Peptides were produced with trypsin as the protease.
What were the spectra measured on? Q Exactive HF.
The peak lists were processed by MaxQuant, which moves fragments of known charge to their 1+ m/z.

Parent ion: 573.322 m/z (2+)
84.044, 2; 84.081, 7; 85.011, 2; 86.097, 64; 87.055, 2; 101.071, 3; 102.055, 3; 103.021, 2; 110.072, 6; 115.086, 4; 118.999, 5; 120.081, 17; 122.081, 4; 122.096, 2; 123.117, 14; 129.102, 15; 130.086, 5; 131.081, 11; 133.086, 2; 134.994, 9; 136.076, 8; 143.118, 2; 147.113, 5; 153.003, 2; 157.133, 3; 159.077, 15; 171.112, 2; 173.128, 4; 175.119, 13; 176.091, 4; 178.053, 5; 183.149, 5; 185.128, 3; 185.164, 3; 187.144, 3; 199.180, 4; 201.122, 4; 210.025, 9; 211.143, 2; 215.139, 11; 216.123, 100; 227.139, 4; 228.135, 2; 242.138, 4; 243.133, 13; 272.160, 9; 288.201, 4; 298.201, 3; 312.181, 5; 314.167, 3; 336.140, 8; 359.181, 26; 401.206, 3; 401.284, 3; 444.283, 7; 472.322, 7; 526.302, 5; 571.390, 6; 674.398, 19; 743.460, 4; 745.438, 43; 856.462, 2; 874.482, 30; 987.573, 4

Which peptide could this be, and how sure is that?
SALEACVAILR (confidence 0.99)

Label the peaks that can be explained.
175.119 (y1); 288.201 (y2); 401.284 (y3); 472.322 (y4); 571.390 (y5); 674.398 (y6); 745.438 (y7); 874.482 (y8); 987.573 (y9); 159.077 (b2); 272.160 (b3); 401.206 (b4); 856.462 (y8-18); 131.081 (a2); 314.167 (int ALE); 84.044 (immonium E-18); 86.097 (immonium L/I); 102.055 (immonium E)

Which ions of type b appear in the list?
b2, b3 and b4.

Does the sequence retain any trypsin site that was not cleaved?
Missed cleavages: none.

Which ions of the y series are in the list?
y1, y2, y3, y4, y5, y6, y7, y8 and y9.

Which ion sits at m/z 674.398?
The signal at m/z 674.398 is annotated y6: the last 6 residues (CVAILR), charge 1+.